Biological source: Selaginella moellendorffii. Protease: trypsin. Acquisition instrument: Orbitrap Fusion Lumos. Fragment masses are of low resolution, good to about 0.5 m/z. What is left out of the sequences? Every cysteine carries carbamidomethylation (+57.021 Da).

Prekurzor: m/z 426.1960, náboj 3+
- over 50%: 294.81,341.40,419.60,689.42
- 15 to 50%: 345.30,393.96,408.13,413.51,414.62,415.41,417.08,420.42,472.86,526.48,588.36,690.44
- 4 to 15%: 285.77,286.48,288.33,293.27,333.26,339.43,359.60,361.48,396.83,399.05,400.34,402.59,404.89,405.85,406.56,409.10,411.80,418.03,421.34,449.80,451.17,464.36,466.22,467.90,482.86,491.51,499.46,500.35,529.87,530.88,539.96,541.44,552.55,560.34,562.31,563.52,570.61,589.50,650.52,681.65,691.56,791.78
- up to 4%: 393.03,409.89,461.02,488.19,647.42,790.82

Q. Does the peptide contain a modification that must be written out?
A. None to report.

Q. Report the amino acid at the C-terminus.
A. R, that is, arginine.

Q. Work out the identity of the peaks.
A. y3 = 333.26, y5 = 491.51, y6 = 588.36, y6(2+) = 294.81, b5 = 560.34, b6 = 689.42, b6(2+) = 345.30, b7(2+) = 393.96, b9(2+) = 472.86, y6+i = 589.50, b6+i = 690.44

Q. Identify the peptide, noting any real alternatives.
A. HMFSGEPASASR
Probability: 0.95